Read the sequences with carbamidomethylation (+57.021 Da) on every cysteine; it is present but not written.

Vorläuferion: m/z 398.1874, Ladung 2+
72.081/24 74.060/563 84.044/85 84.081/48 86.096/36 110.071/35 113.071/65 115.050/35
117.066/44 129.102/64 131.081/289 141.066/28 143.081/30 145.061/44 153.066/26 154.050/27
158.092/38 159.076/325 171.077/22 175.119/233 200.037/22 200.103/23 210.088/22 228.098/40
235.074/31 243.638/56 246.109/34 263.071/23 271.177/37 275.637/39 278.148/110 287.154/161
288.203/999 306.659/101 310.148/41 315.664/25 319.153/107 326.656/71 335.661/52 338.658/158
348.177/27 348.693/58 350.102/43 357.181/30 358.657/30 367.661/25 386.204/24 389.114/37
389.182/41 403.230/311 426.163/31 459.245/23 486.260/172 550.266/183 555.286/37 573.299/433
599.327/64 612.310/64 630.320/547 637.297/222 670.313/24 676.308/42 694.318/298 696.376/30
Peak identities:
- y1 +R, 175.119
- y2 +L, 288.203
- y3 +D, 403.230
- y4 +M[+15.9949], 550.266
- y4++, 275.637
- y5 +S, 637.297
- y5++, 319.153
- y6 +G, 694.318
- b2 +TG, 159.076
- b3 +S, 246.109
- y1-NH3, 158.092
- y2-NH3, 271.177
- y3-NH3, 386.204
- y4-CH4SO++, 243.638
- y5-CH4SO, 573.299
- y5-CH4SO++, 287.154
- y5-H2O++, 310.148
- y6-CH4SO, 630.320
- y6-H2O, 676.308
- y6-H2O++, 338.658
- b2-H2O, 141.066
- b3-H2O, 228.098
- a1, 74.060
- a2, 131.081
- prec-H2O++, 389.182
- int GS-CO, 117.066
- int GS, 145.061
- int SM[+15.9949], 235.074
- int M[+15.9949]D, 263.071
- int SM[+15.9949]D, 350.102
- L/I immonium, 86.096
Potential peptides:
- TGSM[+15.9949]DLR (0.99)
Modified residues: oxidation on M4; Theoretical neutral mass: 794.3593 Da; Matched intensity: 78%; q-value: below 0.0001; Residues whose order the peaks leave open: none

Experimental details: Species: Toxoplasma gondii ME49. Enzyme used for proteolysis: trypsin. The mass spectrometer used for acquisition was Orbitrap Eclipse.